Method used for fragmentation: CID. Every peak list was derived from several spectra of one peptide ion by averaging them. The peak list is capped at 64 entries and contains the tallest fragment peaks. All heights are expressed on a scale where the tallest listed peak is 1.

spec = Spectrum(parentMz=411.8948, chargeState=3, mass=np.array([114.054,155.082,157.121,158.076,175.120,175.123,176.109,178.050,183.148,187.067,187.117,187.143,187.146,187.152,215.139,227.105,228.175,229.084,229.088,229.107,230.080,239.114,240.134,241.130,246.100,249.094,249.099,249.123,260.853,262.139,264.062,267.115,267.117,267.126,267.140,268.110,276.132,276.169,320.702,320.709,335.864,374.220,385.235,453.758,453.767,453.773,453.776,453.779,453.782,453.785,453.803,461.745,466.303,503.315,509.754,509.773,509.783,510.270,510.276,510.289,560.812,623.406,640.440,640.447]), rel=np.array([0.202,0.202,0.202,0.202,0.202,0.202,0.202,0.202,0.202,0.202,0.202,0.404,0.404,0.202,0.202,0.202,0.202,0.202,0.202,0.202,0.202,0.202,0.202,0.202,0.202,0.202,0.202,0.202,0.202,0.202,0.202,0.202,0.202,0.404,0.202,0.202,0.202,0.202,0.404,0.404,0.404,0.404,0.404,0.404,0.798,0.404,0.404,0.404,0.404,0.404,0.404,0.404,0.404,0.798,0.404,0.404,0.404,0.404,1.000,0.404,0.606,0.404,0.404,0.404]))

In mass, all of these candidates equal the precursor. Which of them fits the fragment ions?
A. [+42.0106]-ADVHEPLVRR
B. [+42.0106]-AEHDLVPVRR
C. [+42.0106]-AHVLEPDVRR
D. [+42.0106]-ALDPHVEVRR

The answer is [+42.0106]-ADVHEPLVRR, option A. Count the b and y ions that match: 9 for A, 3 for B, 3 for C and 3 for D.

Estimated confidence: high
Peak annotations: 114.054 b1; 175.120 y1; 229.084 b2; 320.709 y5 2+; 385.235 y6 2+; 453.767 y7 2+; 503.315 y8 2+; 560.812 y9 2+; 623.406 y5-NH3; 640.440 y5